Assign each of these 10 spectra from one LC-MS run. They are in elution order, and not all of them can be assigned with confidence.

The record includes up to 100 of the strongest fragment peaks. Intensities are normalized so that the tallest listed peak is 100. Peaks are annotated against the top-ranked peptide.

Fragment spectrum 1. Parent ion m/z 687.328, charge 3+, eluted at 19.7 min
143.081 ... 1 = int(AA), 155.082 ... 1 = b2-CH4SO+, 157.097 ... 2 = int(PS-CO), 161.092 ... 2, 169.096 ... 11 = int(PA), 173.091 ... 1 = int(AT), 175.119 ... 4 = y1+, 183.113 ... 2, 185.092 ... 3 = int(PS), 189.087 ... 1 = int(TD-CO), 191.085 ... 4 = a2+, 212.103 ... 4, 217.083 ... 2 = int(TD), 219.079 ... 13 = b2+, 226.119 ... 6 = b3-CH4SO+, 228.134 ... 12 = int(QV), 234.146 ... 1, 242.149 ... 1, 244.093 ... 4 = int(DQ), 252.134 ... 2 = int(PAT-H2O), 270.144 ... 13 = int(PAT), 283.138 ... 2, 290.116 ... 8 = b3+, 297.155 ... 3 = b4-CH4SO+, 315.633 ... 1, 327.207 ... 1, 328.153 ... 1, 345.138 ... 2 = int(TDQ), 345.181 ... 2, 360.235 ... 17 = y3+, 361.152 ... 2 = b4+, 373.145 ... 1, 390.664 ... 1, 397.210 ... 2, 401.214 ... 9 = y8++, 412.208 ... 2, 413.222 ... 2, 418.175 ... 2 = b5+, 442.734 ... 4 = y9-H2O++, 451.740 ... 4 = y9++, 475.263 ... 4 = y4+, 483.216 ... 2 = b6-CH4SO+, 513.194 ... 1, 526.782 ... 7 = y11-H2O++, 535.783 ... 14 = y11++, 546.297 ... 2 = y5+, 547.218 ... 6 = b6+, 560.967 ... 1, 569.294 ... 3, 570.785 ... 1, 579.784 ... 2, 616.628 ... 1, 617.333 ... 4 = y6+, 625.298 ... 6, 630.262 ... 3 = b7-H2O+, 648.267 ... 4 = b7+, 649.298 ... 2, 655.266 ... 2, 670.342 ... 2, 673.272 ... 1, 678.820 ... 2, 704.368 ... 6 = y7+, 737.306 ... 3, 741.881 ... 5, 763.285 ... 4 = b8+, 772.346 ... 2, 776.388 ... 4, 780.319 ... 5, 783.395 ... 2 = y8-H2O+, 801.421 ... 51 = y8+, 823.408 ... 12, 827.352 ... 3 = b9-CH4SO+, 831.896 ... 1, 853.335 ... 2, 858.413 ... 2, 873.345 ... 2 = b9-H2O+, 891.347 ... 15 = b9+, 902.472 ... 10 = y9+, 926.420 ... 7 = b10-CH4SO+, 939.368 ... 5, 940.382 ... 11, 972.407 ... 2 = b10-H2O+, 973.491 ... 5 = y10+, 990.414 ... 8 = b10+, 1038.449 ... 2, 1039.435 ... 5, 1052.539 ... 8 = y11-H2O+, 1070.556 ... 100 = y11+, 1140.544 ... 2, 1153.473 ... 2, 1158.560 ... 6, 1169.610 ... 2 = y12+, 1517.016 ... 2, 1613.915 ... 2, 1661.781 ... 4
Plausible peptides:
  M[Oxidation]AAAGETDQVPATPSAAN[Deamidated]GKR (prob. 90%)
Chemical formula: C83H138N26O33S
Intensity explained: 76%
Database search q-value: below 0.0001
Order not shown by the fragments: M1-A2, G19-K20

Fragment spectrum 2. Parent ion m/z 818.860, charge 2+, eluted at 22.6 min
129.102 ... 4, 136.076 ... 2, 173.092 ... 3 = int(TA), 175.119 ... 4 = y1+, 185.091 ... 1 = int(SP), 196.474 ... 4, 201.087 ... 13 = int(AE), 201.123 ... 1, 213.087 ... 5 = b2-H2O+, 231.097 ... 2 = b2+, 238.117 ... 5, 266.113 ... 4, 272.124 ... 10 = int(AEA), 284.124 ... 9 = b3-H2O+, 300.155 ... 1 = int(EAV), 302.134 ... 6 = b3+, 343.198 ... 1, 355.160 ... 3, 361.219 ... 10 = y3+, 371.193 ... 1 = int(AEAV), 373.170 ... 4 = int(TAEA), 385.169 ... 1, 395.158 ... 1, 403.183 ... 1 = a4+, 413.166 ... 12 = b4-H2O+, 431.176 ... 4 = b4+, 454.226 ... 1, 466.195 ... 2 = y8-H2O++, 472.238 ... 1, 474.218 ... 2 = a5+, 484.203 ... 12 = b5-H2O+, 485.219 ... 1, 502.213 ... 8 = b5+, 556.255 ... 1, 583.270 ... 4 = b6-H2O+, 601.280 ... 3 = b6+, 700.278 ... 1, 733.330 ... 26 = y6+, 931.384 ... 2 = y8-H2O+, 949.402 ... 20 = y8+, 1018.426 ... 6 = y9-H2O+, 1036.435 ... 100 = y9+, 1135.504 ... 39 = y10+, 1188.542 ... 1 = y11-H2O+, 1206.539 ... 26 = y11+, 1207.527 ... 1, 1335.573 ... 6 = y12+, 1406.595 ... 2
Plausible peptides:
  ETAEAVSESPC[Carbamidomethyl]DSVR (prob. 99%)
Chemical formula: C64H105N19O29S
Intensity explained: 91%
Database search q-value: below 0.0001
Termini: one end was not made by the enzyme
Order not shown by the fragments: E1-T2, E8-S9, P10-D12, S13-V14

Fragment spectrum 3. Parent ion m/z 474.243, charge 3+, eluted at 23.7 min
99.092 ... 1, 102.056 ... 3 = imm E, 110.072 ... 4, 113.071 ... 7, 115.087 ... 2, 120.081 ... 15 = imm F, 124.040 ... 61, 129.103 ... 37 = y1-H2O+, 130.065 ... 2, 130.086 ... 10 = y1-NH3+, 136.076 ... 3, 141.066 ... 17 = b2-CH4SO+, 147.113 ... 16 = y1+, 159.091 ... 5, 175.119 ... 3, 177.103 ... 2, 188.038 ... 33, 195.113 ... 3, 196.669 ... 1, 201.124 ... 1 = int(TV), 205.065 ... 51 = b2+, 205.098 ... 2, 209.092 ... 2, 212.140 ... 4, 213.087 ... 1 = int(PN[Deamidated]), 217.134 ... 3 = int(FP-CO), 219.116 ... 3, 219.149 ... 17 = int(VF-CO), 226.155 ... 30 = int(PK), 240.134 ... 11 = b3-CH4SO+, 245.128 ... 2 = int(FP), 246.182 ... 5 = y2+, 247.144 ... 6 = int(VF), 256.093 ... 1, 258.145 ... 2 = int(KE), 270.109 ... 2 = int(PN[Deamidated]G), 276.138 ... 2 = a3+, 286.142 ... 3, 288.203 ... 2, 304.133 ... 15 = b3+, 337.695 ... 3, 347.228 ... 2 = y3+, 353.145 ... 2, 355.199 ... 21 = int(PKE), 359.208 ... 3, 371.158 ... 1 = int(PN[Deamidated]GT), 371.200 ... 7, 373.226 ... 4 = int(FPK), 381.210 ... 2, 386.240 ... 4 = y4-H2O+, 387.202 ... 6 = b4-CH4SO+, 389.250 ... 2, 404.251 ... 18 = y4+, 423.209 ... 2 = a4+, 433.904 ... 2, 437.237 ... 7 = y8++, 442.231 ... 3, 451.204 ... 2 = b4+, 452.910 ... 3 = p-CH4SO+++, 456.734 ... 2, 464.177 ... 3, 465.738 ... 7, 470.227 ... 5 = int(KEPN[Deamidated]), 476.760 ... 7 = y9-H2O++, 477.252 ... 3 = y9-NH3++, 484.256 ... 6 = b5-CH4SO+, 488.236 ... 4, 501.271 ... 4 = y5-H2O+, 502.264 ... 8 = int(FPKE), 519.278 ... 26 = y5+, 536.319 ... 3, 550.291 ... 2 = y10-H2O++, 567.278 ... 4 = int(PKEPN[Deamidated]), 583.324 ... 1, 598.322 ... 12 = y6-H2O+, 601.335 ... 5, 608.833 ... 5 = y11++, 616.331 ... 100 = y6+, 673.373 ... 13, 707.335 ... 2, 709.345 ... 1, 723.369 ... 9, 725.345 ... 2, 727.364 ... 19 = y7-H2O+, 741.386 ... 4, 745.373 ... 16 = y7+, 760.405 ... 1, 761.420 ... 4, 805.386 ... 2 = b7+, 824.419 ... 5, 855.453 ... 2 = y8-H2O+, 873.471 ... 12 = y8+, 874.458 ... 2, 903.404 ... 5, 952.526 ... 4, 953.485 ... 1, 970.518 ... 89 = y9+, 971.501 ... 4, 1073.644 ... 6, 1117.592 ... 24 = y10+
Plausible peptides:
  GM[Oxidation]VFPKEPN[Deamidated]GTVK (prob. 99%)
Chemical formula: C63H101N15O20S
Intensity explained: 72%
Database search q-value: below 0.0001
Order not shown by the fragments: G1-M2

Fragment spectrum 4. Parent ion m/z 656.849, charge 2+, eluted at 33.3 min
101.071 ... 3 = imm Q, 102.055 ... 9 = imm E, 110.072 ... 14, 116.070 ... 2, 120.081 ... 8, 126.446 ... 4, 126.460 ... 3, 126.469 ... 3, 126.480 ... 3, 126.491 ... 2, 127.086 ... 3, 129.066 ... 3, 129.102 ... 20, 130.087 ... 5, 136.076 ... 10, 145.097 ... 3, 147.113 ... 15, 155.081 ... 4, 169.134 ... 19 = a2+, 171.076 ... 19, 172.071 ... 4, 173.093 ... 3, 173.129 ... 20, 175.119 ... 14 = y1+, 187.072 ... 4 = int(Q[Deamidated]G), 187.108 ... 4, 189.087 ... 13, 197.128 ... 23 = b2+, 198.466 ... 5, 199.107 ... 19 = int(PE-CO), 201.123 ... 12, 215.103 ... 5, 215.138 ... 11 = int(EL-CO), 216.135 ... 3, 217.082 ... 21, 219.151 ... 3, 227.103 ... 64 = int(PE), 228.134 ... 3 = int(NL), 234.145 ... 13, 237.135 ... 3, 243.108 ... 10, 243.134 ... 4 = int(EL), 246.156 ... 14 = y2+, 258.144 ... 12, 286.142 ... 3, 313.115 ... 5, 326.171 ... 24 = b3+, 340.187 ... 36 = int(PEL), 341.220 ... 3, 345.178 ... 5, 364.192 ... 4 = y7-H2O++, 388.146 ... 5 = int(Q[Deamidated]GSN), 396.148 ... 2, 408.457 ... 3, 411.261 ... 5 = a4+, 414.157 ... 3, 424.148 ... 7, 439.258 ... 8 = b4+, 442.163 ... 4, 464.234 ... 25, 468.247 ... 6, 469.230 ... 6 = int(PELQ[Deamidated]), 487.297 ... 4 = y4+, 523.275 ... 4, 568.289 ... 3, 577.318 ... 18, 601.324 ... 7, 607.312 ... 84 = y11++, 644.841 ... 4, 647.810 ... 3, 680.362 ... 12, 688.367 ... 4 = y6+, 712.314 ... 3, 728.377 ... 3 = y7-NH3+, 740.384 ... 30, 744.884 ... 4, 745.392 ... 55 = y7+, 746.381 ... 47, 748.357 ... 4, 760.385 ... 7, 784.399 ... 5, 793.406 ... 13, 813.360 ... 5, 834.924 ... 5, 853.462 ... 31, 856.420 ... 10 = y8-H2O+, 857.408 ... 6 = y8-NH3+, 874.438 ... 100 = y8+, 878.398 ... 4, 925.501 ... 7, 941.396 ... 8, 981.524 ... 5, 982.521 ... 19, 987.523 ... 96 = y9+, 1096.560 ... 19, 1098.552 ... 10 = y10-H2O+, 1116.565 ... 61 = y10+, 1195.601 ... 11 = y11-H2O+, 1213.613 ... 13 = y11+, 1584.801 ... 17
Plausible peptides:
  VPELQ[Deamidated]GSNLQAR (prob. 90%)
  VPELQGSN[Deamidated]LQAR (prob. 10%)
Localization is not certain.
Chemical formula: C55H93N17O20
Intensity explained: 55%
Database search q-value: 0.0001
Order not shown by the fragments: S7-N8, L9-Q10

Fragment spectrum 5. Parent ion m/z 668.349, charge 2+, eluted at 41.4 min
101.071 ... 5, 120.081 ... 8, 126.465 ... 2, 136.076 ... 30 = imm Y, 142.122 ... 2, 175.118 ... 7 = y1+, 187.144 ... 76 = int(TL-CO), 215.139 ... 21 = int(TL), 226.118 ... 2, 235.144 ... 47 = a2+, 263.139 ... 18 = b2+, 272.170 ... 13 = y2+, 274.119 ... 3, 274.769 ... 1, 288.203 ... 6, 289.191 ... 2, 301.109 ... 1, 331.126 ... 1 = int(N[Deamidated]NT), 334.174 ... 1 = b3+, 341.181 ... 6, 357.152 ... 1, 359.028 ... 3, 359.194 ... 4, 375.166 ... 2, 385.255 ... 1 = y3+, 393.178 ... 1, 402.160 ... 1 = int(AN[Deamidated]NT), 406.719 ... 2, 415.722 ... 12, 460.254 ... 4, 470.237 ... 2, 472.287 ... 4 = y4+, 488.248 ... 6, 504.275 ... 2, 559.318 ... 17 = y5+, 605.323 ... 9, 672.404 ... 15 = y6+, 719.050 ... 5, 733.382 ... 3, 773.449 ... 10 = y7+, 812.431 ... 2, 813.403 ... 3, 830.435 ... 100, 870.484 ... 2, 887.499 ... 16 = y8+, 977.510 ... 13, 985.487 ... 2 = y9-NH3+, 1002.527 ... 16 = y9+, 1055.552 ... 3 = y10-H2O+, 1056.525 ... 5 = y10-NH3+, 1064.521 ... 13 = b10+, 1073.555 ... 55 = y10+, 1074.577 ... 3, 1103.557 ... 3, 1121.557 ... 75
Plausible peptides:
  YVAN[Deamidated]NTLSSIPR (prob. 98%)
Chemical formula: C58H94N16O20
Intensity explained: 56%
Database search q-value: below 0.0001
Order not shown by the fragments: Y1-V2

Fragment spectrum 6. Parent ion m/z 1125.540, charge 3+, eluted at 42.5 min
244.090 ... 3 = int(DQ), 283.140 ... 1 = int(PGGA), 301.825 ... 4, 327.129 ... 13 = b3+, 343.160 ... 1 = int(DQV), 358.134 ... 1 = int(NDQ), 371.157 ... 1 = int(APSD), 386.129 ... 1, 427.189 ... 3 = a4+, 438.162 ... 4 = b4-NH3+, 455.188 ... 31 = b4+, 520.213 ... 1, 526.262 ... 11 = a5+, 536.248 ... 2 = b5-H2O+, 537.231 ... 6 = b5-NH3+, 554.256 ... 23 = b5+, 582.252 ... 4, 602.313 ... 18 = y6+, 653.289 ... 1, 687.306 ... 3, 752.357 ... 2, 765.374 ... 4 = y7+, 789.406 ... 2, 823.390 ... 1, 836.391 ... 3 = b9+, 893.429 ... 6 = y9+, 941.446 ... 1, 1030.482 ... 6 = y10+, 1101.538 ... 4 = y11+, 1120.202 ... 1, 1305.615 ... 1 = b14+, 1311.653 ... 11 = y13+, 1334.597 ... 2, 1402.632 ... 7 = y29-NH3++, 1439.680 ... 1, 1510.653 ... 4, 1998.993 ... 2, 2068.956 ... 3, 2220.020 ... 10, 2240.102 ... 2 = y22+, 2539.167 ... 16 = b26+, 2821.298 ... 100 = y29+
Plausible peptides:
  PNDQVPGGAPSDAVATESNQQPIAHGAYPGTAEK (prob. 90%)
Chemical formula: C143H220N42O53
Intensity explained: 86%
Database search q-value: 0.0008
Order not shown by the fragments: P1-D3, P6-A9, P10-D12, A13-V14, A15-Q21, P22-I23, P29-K34

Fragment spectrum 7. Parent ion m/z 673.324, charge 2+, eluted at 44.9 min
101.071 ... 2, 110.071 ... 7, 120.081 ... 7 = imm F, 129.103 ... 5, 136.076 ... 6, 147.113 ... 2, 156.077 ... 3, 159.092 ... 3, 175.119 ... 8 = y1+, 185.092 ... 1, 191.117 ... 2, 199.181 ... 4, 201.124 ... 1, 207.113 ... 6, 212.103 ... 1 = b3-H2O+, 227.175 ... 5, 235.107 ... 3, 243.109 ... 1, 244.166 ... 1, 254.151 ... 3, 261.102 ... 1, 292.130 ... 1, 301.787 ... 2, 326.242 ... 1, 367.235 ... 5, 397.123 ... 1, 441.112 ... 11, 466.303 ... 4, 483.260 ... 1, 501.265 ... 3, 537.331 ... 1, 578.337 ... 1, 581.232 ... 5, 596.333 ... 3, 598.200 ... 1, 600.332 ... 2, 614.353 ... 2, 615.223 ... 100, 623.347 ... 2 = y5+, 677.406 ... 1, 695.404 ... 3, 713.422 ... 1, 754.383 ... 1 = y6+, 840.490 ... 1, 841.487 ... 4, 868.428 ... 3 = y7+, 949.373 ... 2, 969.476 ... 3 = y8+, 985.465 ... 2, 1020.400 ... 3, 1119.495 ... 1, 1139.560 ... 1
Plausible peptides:
  AASM[Oxidation]TNMSTFLR (prob. 75%)

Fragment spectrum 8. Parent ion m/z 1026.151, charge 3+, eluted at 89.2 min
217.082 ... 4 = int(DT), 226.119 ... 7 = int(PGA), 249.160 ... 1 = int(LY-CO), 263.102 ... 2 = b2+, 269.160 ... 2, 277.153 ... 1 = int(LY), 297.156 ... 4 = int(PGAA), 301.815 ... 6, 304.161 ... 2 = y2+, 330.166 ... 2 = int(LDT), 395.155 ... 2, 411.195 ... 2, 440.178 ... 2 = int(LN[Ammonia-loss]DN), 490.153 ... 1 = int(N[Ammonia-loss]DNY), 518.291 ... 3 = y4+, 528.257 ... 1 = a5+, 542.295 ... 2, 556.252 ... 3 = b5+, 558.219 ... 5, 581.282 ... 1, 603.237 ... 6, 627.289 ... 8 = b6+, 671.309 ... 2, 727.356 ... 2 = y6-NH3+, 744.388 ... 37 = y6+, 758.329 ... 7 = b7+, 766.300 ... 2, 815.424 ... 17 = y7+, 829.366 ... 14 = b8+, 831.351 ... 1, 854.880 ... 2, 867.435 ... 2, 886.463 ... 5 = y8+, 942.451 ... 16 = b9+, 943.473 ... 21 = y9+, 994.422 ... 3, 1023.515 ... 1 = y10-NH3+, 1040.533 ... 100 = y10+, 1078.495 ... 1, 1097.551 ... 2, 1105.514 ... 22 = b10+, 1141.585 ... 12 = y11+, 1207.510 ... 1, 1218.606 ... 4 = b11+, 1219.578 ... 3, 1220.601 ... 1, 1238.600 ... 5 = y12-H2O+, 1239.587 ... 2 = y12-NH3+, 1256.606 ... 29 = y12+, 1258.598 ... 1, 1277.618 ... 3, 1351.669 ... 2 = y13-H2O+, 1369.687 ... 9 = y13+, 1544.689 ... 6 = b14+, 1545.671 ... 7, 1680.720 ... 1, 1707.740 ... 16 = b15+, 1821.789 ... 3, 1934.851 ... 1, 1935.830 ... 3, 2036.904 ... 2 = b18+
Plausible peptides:
  DFVGHAMALYLN[Ammonia-loss]DNYLDTPGAAPETIER (prob. 35%)
  DFVGHAMALYLNDN[Ammonia-loss]YLDTPGAAPETIER (prob. 35%)
Localization is not certain.

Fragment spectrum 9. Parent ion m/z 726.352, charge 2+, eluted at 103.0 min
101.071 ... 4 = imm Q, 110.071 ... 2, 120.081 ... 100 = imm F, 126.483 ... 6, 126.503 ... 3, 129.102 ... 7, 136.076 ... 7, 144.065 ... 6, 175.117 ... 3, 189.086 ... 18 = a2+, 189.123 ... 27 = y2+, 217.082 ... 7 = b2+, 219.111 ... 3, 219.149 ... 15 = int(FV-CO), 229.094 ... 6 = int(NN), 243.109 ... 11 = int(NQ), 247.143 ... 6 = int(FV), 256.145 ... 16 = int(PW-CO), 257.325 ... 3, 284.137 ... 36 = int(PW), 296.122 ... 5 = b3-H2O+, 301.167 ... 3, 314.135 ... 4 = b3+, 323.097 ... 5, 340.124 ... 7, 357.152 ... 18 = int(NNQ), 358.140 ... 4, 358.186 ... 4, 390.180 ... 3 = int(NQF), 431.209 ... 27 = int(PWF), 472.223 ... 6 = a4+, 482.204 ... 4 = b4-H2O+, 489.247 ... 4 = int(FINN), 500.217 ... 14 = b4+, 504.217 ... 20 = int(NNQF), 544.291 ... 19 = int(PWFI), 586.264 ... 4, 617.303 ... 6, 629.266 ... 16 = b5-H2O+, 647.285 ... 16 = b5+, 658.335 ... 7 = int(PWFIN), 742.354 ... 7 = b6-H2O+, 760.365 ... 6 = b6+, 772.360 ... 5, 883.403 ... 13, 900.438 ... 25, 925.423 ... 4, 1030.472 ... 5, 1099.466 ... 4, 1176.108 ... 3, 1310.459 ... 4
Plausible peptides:
  DTPWFINNQFVA (prob. 99%)
Chemical formula: C69H94N16O19
Intensity explained: 76%
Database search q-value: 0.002
Termini: one end was not made by the enzyme
Order not shown by the fragments: D1-T2, N7-F10, V11-A12

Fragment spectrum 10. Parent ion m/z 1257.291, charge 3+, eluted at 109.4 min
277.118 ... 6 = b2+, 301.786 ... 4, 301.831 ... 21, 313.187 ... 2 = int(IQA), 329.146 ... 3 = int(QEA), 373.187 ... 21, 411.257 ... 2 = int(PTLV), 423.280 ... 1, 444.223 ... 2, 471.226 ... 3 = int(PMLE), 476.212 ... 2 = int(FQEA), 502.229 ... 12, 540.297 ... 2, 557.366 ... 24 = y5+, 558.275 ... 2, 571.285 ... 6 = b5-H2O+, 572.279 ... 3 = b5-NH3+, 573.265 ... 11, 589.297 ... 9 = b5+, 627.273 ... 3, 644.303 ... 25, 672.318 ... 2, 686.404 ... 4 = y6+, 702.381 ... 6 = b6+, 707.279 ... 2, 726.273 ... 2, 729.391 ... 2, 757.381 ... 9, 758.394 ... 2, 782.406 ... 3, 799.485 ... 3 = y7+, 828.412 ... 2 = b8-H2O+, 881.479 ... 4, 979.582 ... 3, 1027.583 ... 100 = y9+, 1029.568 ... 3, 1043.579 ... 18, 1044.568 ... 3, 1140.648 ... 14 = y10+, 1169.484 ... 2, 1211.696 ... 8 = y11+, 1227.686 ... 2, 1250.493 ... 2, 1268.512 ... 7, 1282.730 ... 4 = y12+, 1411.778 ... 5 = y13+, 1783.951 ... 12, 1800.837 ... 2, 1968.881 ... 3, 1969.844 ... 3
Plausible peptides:
  EFIQAIGSC[Carbamidomethyl]GSYLDGGTNVP[Oxidation]FQEAAIPMLEPTLVK via the M+1 peak (prob. 90%)
Chemical formula: C168H262N40O54S2
Intensity explained: 52%
Order not shown by the fragments: E1-F2, I3-A5, G7-Q22, P27-M28, P31-K35

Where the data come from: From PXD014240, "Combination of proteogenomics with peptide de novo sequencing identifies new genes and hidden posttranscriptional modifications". Material from Sordaria macrospora was analysed. Protein digestion was performed with trypsin.